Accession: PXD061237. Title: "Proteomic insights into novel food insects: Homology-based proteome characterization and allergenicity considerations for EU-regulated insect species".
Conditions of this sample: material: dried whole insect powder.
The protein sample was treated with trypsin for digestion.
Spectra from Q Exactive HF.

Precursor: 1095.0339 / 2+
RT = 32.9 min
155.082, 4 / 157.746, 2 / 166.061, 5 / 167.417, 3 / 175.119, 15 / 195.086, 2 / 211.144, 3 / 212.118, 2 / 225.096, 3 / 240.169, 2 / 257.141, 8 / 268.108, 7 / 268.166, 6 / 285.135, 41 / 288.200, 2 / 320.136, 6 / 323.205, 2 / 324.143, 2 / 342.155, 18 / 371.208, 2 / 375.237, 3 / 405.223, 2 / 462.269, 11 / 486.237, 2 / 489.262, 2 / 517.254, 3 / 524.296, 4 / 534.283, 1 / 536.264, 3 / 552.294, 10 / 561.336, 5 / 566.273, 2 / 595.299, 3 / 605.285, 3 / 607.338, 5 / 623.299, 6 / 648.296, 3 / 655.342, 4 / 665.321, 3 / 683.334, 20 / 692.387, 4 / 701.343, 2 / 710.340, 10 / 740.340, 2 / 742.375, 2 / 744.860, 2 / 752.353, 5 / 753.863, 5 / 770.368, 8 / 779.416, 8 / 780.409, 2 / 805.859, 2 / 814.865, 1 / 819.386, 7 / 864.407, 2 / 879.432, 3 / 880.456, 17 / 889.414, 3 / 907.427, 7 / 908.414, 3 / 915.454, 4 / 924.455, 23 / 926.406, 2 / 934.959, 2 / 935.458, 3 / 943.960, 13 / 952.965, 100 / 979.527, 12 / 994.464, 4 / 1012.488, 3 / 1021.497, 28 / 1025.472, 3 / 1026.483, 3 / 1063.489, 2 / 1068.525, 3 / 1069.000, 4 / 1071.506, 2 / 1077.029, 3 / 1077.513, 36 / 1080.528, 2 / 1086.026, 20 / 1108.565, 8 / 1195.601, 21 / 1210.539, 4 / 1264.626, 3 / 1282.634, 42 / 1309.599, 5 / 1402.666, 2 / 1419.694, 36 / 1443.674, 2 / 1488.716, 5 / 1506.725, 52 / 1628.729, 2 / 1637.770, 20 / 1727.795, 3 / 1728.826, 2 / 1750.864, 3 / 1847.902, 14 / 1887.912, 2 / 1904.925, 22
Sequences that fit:
  FHGPLMSHSSEVTSMVSSIR [99%]
PTMs: none | Formula: C93H149N27O30S2 | Calculated monoisotopic mass: 2188.0405 Da | Error: +5.8 ppm | Intensity explained: 83% | Bond coverage: 18 of 19 | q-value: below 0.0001 | Protein match: Vitellogenin A (VgA, A0A1L5LBJ0)
Assignments: internal GP = 155.082, y1+ = 175.119, internal HG = 195.086, internal PL = 211.144, a2+ = 257.141, internal GPL = 268.166, b2+ = 285.135, y2+ = 288.200, b3-H2O+ = 324.143, b3+ = 342.155, y3+ = 375.237, internal HGPL = 405.223, y4+ = 462.269, a5+ = 524.296, b5-H2O+ = 534.283, b5+ = 552.294, y5+ = 561.336, internal PLMSH = 566.273, a6+ = 655.342, b6-H2O+ = 665.321, b6+ = 683.334, y13-H2O++ = 701.343, b14-H2O++ = 740.340, a7+ = 742.375, y14-H2O++ = 744.860, b7-H2O+ = 752.353, y14++ = 753.863, b7+ = 770.368, y7+ = 779.416, b15-H2O++ = 805.859, b15++ = 814.865, y15++ = 819.386, b16++ = 864.407, a8+ = 879.432, y8+ = 880.456, b8-H2O+ = 889.414, b8+ = 907.427, y17-H2O++ = 915.454, y17++ = 924.455, y18-H2O++ = 943.960, y18++ = 952.965, y9+ = 979.527, b9+ = 994.464, y19-H2O++ = 1012.488, y19++ = 1021.497, b10-H2O+ = 1063.489, parent-H2O++ = 1086.026, y10+ = 1108.565, y11+ = 1195.601, b11+ = 1210.539, y12-H2O+ = 1264.626, y12+ = 1282.634, b12+ = 1309.599, y13-NH3+ = 1402.666, y13+ = 1419.694, y14-H2O+ = 1488.716, y14+ = 1506.725, b15+ = 1628.729, y15+ = 1637.770, b16+ = 1727.795, y16+ = 1750.864, y17+ = 1847.902, y18-NH3+ = 1887.912, y18+ = 1904.925